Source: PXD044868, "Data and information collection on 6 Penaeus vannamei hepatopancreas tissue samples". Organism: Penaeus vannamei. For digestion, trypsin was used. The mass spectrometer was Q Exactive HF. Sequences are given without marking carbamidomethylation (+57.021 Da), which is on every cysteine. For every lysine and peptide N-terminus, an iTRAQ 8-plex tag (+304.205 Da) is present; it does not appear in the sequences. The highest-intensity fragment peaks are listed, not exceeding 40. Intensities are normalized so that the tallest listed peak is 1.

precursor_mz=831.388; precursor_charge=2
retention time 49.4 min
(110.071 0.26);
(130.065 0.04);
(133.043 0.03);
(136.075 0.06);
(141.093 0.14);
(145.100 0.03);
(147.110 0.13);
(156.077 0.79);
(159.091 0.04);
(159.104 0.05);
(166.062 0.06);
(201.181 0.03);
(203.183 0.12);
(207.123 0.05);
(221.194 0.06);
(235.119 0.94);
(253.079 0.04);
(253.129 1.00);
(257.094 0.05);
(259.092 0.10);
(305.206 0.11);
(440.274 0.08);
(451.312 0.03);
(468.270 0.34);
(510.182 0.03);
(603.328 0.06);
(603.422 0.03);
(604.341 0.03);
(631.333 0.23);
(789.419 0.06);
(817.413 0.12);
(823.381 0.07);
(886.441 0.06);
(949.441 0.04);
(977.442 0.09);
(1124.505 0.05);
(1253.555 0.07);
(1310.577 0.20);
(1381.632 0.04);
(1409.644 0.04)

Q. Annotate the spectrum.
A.
  156.077 y(1) +H
  253.129 y(2) +P
  468.270 b(1) +Y
  631.333 b(2) +Y
  817.413 b(3) +W
  977.442 b(4) +C
  1124.505 b(5) +F
  1253.555 b(6) +E
  1310.577 b(7) +G
  1409.644 b(8) +V
  235.119 y(2)-H2O
  440.274 a(1)
  789.419 a(3)
  510.182 internal YWC
  110.071 immonium H
  133.043 immonium C(cam)
  136.075 immonium Y
  159.091 immonium W

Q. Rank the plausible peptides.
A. YYWCFEGVPH
Estimated confidence: very strong, 99%

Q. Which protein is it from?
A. chitinase (B5B0D3), residues 480 to 489; it is shared, with other genes numbering 1.

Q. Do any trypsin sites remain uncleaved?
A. None present.

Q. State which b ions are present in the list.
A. b1, b2, b3, b4, b5, b6, b7 and b8.